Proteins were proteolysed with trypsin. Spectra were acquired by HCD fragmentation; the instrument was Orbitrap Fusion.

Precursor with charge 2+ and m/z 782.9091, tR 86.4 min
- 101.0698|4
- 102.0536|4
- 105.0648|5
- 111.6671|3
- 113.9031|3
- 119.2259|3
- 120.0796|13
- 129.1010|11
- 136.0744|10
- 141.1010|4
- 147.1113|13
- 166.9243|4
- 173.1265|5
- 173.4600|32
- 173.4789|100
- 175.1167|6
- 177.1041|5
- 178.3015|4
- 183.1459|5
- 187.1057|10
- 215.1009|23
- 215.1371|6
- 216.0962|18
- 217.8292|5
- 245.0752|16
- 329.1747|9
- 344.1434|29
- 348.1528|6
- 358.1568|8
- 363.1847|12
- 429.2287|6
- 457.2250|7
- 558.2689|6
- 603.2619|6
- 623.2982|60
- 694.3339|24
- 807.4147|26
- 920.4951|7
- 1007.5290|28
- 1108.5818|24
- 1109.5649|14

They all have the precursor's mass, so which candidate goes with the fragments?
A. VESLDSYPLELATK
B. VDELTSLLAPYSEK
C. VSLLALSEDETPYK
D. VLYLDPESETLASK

B = VDELTSLLAPYSEK.

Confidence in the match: confident
Interpreted peaks:
623.30: y5
344.14: b3
1007.53: y9
807.41: y7
694.33: y6
1108.58: y10
215.10: b2
245.08: int(DE)
147.11: y1
363.18: y3
129.10: y1-H2O
187.11: a2
136.07: Imm-Y
358.16: int(DEL)
920.50: y8
457.23: b4
429.23: a4
558.27: b5
348.15: int(PYS)
215.14: int(LT)
102.05: Imm-E